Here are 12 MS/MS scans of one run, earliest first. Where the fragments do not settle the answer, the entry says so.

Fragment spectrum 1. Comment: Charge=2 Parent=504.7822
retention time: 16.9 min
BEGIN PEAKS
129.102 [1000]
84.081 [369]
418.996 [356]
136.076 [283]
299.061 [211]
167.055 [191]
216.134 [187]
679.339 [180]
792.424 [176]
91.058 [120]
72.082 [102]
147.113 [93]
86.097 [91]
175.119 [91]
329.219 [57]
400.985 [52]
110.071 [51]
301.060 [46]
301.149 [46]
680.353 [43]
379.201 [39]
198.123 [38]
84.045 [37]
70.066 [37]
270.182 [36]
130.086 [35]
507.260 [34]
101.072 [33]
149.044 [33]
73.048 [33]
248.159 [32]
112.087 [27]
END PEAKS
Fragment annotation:
- immonium Q-NH3, 84.045
- immonium K-NH3, 84.081
- immonium L/I, 86.097
- immonium Q, 101.072
- y1-H2O+, 129.102
- y1-NH3+, 130.086
- y1+, 147.113
- b2-H2O+, 198.123
- b2+, 216.134
- y2+, 248.159
- TAQ internal, 301.149
- b3+, 329.219
- y3+, 379.201
- y4+, 507.260
- y6+, 679.339
- y7+, 792.424
Possible identities: {"SKITAQMTK as its M+1 isotope": "99%"}
Share of listed intensity explained: 59%
Cleavages seen: 6 of 8
Source protein: VWFA domain-containing protein (DPMN_143807, A0A9D4JKC9)
Position in protein: 352-360
Stretches of unproven order: S1-K2, T4-A5

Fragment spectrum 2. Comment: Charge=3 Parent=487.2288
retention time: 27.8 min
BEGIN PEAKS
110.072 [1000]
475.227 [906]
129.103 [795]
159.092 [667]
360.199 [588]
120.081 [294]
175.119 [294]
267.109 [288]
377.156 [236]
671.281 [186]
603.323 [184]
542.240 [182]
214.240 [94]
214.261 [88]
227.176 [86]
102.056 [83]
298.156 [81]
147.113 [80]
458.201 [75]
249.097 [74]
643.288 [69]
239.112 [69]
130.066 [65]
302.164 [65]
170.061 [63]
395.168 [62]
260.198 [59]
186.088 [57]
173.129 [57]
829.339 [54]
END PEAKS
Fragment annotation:
- immonium E, 102.056
- immonium H, 110.072
- immonium F, 120.081
- immonium W, 159.092
- y1+, 175.119
- GQ internal, 186.088
- a2+, 239.112
- b2-H2O+, 249.097
- b2+, 267.109
- y5++, 302.164
- y3+, 360.199
- b3-H2O+, 377.156
- b3+, 395.168
- y4-NH3+, 458.201
- y4+, 475.227
- b4+, 542.240
- y5+, 603.323
- b10++, 643.288
- b5+, 671.281
Possible identities: {"HEQFEWKN(deam)GQR": "98%"}
Share of listed intensity explained: 78%
Cleavages seen: 8 of 10
Stretches of unproven order: H1-E2, G9-Q10

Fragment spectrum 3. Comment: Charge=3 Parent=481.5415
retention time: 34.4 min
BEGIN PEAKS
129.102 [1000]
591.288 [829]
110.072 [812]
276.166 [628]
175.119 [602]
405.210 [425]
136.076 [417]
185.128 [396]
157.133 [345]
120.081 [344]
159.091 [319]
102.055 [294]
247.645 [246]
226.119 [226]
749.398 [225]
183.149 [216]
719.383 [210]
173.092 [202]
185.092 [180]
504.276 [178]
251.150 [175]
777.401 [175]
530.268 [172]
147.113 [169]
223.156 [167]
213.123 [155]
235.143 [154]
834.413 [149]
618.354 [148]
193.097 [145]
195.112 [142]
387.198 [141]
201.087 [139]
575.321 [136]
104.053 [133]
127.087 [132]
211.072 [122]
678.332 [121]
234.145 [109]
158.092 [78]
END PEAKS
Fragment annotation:
- immonium E, 102.055
- immonium M, 104.053
- y1-NH3+, 158.092
- immonium W, 159.091
- y1+, 175.119
- y2+, 276.166
- y3-H2O+, 387.198
- y3+, 405.210
- y4+, 591.288
- y5+, 719.383
- y6+, 834.413
Possible identities: {"MEAEM(ox)DKWETR as its M+1 isotope": "50%", "M(ox)EAEMDKWETR as its M+1 isotope": "45%"}

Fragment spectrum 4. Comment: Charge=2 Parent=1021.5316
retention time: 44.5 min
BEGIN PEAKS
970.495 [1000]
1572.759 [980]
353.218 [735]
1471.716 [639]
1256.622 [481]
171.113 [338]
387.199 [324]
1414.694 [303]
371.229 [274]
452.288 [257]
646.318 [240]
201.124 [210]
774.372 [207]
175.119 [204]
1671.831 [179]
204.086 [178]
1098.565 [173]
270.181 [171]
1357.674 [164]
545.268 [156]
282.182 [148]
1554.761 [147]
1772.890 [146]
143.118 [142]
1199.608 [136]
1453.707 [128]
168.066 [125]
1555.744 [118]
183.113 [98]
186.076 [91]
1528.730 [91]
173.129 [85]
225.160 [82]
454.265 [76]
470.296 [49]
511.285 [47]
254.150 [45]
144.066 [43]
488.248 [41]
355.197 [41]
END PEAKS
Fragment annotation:
- a2+, 143.118
- b2+, 171.113
- VT-CO internal, 173.129
- y1+, 175.119
- VT-H2O internal, 183.113
- VT internal, 201.124
- b3+, 270.181
- b4-H2O+, 353.218
- b4+, 371.229
- y3+, 387.199
- b5-H2O+, 452.288
- b5+, 470.296
- y4+, 488.248
- y5+, 545.268
- y6+, 646.318
- y7+, 774.372
- y9+, 970.495
- y10+, 1098.565
- y11+, 1199.608
- y12+, 1256.622
- y13+, 1357.674
- y14+, 1414.694
- y15-H2O+, 1453.707
- y15+, 1471.716
- y16-H2O+, 1554.761
- y16-NH3+, 1555.744
- y16+, 1572.759
- y17+, 1671.831
- y18+, 1772.890
Possible identities: {"AVVTVTGGTGTQPVQTGTPDR": "75%", "anything else": "25%"}

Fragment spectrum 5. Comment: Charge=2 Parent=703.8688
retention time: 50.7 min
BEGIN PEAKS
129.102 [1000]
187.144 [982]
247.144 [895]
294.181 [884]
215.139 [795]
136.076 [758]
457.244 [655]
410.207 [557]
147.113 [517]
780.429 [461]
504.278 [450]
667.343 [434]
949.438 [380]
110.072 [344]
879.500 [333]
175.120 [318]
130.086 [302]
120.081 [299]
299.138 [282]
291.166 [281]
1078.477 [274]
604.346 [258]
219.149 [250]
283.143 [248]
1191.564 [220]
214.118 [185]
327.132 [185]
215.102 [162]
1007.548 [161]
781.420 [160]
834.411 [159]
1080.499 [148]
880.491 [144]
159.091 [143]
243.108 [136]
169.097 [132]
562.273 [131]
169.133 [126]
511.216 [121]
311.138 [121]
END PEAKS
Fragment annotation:
- y1-H2O+, 129.102
- y1-NH3+, 130.086
- immonium Y, 136.076
- y1+, 147.113
- GGV internal, 214.118
- b2+, 215.102
- ANG internal, 243.108
- y3+, 291.166
- y6+, 504.278
- b6-NH3+, 511.216
- y7+, 667.343
- y8+, 780.429
- y9+, 879.500
- y11+, 1007.548
Possible identities: {"VN(deam)ANGAVLYGGVGSK": "55%", "VNAN(deam)GAVLYGGVGSK": "40%"}

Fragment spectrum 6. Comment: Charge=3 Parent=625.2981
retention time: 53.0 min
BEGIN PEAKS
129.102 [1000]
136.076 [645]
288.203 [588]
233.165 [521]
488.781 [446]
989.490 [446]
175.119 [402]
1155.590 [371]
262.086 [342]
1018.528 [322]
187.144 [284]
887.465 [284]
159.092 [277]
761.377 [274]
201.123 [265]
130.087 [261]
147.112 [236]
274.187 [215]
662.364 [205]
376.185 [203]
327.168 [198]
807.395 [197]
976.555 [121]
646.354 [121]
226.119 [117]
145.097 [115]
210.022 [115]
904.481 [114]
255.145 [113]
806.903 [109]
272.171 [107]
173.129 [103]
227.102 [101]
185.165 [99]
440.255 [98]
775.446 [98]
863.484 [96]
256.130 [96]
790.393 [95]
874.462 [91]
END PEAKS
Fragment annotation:
- immonium W, 159.092
- y1+, 175.119
- y2-NH3+, 255.145
- PGT internal, 256.130
- b2+, 262.086
- y2+, 272.171
- PGTA internal, 327.168
- y5+, 662.364
- y6+, 775.446
- y14++, 806.903
- y7-NH3+, 887.465
- y7+, 904.481
- y8+, 1018.528
- y9+, 1155.590
Possible identities: {"TC(cam)PGTAMHNEIISW(kyn)PR": "85%", "anything else": "15%"}
Share of listed intensity explained: 31%
Cleavages seen: 8 of 15
Source protein: Peptidoglycan-recognition protein (DPMN_056893, A0A9D4CSJ6)
Position in protein: 170-185
Stretches of unproven order: T1-C2, P3-M7, I12-W14

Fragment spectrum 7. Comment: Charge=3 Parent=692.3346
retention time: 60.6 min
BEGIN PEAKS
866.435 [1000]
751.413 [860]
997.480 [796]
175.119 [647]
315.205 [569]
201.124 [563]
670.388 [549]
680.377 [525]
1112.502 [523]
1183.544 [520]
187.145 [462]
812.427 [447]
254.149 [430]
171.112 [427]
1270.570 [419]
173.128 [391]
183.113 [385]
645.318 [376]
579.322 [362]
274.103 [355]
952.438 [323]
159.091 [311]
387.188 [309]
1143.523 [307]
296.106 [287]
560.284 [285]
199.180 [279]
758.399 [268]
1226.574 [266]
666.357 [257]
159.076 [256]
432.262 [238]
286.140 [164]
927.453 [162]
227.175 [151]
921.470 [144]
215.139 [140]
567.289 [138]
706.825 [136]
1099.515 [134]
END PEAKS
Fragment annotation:
- immonium W, 159.091
- y1+, 175.119
- a2+, 187.145
- b2+, 215.139
- b3-H2O+, 254.149
- y7+, 812.427
- y8+, 927.453
- y10+, 1143.523
Possible identities: {"ITGVEVWM(ox)TDDSSH(cam)LVGR": "35%", "anything else": "65%"}

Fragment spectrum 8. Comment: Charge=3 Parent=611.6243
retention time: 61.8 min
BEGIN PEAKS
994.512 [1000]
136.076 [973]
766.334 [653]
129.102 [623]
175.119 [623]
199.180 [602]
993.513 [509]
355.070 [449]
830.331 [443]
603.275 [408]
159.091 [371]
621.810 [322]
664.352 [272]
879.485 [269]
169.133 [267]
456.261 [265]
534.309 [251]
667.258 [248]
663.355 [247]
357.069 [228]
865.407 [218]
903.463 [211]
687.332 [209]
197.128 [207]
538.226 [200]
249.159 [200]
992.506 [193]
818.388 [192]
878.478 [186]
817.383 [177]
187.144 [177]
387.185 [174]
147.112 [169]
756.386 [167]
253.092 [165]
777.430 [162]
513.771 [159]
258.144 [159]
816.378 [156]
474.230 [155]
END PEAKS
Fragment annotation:
- immonium Y, 136.076
- y1+, 175.119
- y4-CH4SO+, 474.230
- y4+, 538.226
- y5-CH4SO+, 603.275
- b7+, 756.386
- y6-CH4SO+, 766.334
- y6+, 830.331
- y7-CH4SO+, 865.407
Possible identities: {"AKNELEAFVYEM(ox)TDR as its M+1 isotope": "90%"}
Share of listed intensity explained: 30%
Cleavages seen: 4 of 14
Source protein: Hypoxia up-regulated protein 1 (DPMN_127647, A0A9D4GY04)
Position in protein: 734-748
Stretches of unproven order: A1-A7, F8-V9, Y10-E11, M12-D14

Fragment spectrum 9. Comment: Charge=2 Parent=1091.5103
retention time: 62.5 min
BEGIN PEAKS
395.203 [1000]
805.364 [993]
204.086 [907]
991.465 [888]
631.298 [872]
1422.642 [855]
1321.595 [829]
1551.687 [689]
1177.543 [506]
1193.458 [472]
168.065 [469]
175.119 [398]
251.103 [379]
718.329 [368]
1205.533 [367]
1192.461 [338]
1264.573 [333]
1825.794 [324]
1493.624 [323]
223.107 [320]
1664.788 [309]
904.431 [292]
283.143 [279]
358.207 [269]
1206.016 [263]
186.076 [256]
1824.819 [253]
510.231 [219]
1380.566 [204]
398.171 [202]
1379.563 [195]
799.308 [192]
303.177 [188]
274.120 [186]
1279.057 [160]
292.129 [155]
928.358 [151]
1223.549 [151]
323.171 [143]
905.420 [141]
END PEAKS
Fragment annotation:
- y1+, 175.119
- C(cam)L internal, 274.120
- y2+, 303.177
- b3+, 358.207
- y5+, 631.298
- y6+, 718.329
- y7+, 805.364
- y8+, 904.431
- y9+, 991.465
- y10+, 1177.543
- y11+, 1264.573
- y12+, 1321.595
- y13+, 1422.642
Possible identities: {"K(carb)SVC(cam)LETGSWSVSSPAC(cam)QR": "45%", "(carb)-KSVC(cam)LETGSWSVSSPAC(cam)QR": "40%"}
Source protein: Sushi, von Willebrand factor type A, EGF and pentraxin domain-containing protein 1 (DPMN_082738, A0A9D3Y9T2)
Position in protein: 3357-3375

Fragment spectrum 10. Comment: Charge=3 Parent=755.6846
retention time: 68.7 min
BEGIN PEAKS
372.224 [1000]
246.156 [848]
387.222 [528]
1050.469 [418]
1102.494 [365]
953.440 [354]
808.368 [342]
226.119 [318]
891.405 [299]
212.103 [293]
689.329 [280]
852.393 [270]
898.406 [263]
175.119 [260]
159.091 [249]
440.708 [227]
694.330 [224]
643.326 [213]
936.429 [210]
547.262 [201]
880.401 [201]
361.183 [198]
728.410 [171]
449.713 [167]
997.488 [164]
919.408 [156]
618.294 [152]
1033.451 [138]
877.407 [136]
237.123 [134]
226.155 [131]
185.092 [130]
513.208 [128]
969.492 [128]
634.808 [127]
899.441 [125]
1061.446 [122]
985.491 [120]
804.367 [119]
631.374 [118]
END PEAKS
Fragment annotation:
- immonium W, 159.091
- y1+, 175.119
- SP internal, 185.092
- PN internal, 212.103
- b2+, 226.155
- y2+, 246.156
- y3+, 361.183
- y4+, 547.262
- y5+, 694.330
- b6+, 804.367
- y6+, 808.368
- b7+, 891.405
- y7-NH3+, 919.408
- y7+, 936.429
- y8-NH3+, 1033.451
- y8+, 1050.469
- b9+, 1102.494
Possible identities: {"KPYWNN(deam)SPNINQNFWDAR": "70%", "KPYWN(deam)NSPNINQNFWDAR": "25%"}
Source protein: GH16 domain-containing protein (DPMN_188878, A0A9D4DRI8)
Position in protein: 432-449

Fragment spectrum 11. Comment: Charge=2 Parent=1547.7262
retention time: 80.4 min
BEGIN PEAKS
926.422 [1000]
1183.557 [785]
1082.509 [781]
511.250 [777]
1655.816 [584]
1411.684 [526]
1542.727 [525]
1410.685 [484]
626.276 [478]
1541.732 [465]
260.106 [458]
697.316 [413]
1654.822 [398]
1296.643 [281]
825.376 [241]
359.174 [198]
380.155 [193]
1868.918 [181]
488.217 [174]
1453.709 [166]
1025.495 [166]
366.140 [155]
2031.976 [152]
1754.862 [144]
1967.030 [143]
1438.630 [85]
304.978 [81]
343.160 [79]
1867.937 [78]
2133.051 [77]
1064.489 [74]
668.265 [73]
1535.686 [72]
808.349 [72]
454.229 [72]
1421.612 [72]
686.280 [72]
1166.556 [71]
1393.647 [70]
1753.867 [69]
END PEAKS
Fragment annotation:
- b2+, 260.106
- VEN internal, 343.160
- b3+, 359.174
- y4+, 454.229
- b4+, 488.217
- y5+, 511.250
- y6+, 626.276
- b6-NH3+, 686.280
- y7+, 697.316
- y8-NH3+, 808.349
- y8+, 825.376
- y9+, 926.422
- y10+, 1025.495
- y11-H2O+, 1064.489
- y11+, 1082.509
- y12+, 1183.557
- y13+, 1296.643
- y14-NH3+, 1393.647
- y14+, 1410.685
- y14+ 13C, 1411.684
- b13-NH3+, 1421.612
- b13+, 1438.630
- y15+, 1541.732
- y15+ 13C, 1542.727
- y16+, 1654.822
- y16+ 13C, 1655.816
- y17+, 1753.867
- y17+ 13C, 1754.862
- y18+, 1867.937
Possible identities: {"MQVENTSGNTYNVLMNITGVTQADGGSYK as its M+2 isotope": "70%", "MQVENTSGNTYNVLMN(deam)ITGVTQADGGSYK as its M+1 isotope": "25%", "MQVENTSGNTYN(deam)VLMNITGVTQADGGSYK as its M+1 isotope": "5%"}
Source protein: Ig-like domain-containing protein (DPMN_000996, A0A9D4RSI9)
Position in protein: 57-85

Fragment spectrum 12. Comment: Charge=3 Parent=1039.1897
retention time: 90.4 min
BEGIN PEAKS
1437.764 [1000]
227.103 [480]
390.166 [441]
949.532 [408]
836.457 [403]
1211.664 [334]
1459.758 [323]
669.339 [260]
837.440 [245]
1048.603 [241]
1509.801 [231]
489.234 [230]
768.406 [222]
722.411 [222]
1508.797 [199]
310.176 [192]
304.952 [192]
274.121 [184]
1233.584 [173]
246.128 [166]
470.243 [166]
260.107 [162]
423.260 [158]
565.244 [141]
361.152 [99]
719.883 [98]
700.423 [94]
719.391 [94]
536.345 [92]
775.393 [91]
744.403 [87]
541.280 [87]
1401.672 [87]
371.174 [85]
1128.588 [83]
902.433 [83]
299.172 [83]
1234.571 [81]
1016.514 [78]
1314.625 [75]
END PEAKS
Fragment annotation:
- PE internal, 227.103
- a2+, 246.128
- C(cam)V internal, 260.107
- b2+, 274.121
- VAQ internal, 299.172
- y2+, 310.176
- PIC(cam) internal, 371.174
- PEY internal, 390.166
- y3+, 423.260
- PIC(cam)V internal, 470.243
- PEYV internal, 489.234
- y4+, 536.345
- PIC(cam)VA internal, 541.280
- b5+, 565.244
- PIC(cam)VAQ internal, 669.339
- y12++, 719.391
- y6+, 722.411
- b7+, 775.393
- y7+, 836.457
- y8+, 949.532
- y9+, 1048.603
- y10+, 1211.664
- b11+, 1233.584
- b12-H2O+, 1314.625
- y12+, 1437.764
- y13+, 1508.797
- y13+ 13C, 1509.801
Possible identities: {"WSGSFPIC(cam)VAQVC(cam)IAPEYVLNGELLYK as its M+2 isotope": "98%"}
Share of listed intensity explained: 78%
Cleavages seen: 14 of 26
Source protein: Sushi, von Willebrand factor type A, EGF and pentraxin domain-containing protein 1 (DPMN_082572, A0A9D3Y9H7)
Position in protein: 1758-1784
Stretches of unproven order: W1-S2, G3-F5, P6-I7, C8-Q11, V12-I14, P16-E17, G22-E23, Y26-K27

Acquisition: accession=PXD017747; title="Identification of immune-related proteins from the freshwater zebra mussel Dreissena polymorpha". The material is from Dreissena polymorpha. Protein digestion was performed with trypsin. Acquisition was done on Q Exactive HF.